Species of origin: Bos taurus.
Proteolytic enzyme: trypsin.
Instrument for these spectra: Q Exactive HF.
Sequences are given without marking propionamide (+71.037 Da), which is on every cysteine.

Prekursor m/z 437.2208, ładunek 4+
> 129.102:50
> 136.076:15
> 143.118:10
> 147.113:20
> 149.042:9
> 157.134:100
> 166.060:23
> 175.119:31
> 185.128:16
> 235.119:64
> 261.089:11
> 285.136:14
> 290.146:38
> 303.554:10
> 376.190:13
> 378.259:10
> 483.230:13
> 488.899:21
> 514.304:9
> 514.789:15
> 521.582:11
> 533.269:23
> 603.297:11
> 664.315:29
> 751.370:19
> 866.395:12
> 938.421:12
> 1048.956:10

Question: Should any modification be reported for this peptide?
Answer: Modifications to report: none.

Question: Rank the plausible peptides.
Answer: AIPHFTAAADAFKDDR
Match confidence: almost certain, 99%

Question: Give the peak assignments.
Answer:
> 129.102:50 [?]
> 136.076:15 [?]
> 143.118:10 [?]
> 147.113:20 [?]
> 149.042:9 [?]
> 157.134:100 [a(2)+]
> 166.060:23 [?]
> 175.119:31 [y(1)+]
> 185.128:16 [b(2)+]
> 235.119:64 [internal-PH]
> 261.089:11 [?]
> 285.136:14 [internal-HF]
> 290.146:38 [y(2)+]
> 303.554:10 [?]
> 376.190:13 [y(6)++]
> 378.259:10 [?]
> 483.230:13 [internal-PHFT]
> 488.899:21 [y(13)+++]
> 514.304:9 [?]
> 514.789:15 [?]
> 521.582:11 [?]
> 533.269:23 [y(4)+]
> 603.297:11 [?]
> 664.315:29 [y(12)++]
> 751.370:19 [y(6)+]
> 866.395:12 [y(7)+]
> 938.421:12 [?]
> 1048.956:10 [?]

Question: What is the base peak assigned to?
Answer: The identity of the m/z 157.134 peak is a(2)+: the first 2 residues (AI), charge 1+, minus CO.

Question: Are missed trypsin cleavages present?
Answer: The sequence shows 1: after K13.

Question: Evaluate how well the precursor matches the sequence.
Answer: Taking 437.2206 as the calculated m/z, the error equals +0.5 ppm.